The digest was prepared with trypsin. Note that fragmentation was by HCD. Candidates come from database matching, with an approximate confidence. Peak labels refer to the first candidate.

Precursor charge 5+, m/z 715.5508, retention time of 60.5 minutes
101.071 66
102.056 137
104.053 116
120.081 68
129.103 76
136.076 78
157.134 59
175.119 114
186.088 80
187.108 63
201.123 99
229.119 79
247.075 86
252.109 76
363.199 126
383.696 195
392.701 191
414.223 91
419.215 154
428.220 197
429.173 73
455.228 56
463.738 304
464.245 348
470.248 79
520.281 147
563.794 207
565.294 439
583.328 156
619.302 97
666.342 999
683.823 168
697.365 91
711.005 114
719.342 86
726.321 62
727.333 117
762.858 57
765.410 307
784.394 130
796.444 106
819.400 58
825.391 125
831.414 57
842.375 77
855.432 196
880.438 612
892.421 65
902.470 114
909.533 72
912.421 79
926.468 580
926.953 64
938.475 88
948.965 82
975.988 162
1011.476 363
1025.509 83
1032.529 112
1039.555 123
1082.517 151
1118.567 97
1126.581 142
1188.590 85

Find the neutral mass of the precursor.
M = (m/z − 1.00728) × 5 = 3572.718 Da.

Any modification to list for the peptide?
No, nothing to report.

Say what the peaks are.
ion	m/z
y6	666.342
y8	880.438
b9	926.468
y5	565.294
y9	1011.476
y4	464.245
y7	765.410
b9^2	463.738
b11^2	563.794
b8^2	428.220
b8	855.432
b7-H2O^2	383.696
b7^2	392.701
b18^2	975.988
b8-H2O^2	419.215
y10	1082.517
b10^2	520.281
b11	1126.581
imm. E	102.056
b7	784.394
y3	363.199
b10	1039.555
y14^2	727.333
imm. M	104.053
y1	175.119
b19^2	1032.529
internal LS	201.123
b6	697.365
internal MD	247.075
internal GQ	186.088
imm. Y	136.076
imm. Q	101.071
internal PNYDHV	726.321
b24^3	831.414
b9-NH3^2	455.228

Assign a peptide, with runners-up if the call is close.
TERPVNSAALSPNYDHVVLGGGQEAMDVTTTSTR 99%

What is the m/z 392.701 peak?
The peak at m/z 392.701 is assigned to b7^2, which represents the first 7 residues (TERPVNS), charge 2+.